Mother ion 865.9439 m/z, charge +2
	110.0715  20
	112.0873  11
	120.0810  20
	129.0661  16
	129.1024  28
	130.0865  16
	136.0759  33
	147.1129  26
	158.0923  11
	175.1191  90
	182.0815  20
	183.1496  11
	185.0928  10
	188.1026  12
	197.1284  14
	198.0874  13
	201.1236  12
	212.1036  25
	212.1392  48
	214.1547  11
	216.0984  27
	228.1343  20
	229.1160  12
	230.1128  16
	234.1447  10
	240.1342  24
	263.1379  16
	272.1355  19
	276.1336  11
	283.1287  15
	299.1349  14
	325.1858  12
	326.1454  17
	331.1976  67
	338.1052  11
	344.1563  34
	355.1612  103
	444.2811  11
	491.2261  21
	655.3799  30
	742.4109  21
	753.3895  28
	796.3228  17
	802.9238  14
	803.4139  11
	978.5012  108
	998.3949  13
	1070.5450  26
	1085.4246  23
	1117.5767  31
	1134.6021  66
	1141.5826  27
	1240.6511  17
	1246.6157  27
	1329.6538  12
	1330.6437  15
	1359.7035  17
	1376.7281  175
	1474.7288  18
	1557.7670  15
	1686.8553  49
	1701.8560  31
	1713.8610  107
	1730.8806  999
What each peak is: 147.1129 (y1) | 234.1447 (y2) | 331.1976 (y3) | 444.2811 (y4) | 655.3799 (y6) | 742.4109 (y7) | 1070.5450 (y10) | 1141.5826 (y11) | 1240.6511 (y12) | 216.0984 (b2) | 344.1563 (b3) | 491.2261 (b4) | 129.1024 (y1-H2O) | 130.0865 (y1-NH3) | 198.0874 (b2-H2O) | 326.1454 (b3-H2O) | 188.1026 (a2) | 1730.8806 (p) | 120.0810 (immonium F)
Likeliest peptide: NTQFVANVDSPNLPSK
Confidence: 0.90
Runners-up: none
Modifications: none
Theoretical neutral mass: 1729.8635 Da
Error: +5.6 ppm
Explained intensity: 51%
Protein: Inositol hexakisphosphate and diphosphoinositol-pentakisphosphate kinase (LOC118266837, A0A9R0E4Z7)
Specificity: one end was not made by the enzyme

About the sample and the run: Species in the dataset: Spodoptera frugiperda and Trichoplusia ni. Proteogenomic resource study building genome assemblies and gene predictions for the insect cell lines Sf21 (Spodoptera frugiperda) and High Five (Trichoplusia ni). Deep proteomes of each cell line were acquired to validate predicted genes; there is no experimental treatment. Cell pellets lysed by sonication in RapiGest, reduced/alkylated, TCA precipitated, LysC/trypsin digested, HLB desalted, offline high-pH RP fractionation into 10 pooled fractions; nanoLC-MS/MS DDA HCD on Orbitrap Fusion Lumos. Proteolytic enzyme: trypsin. Peaks come from MaxQuant's processed lists, in which most multiply charged fragments are given as 1+.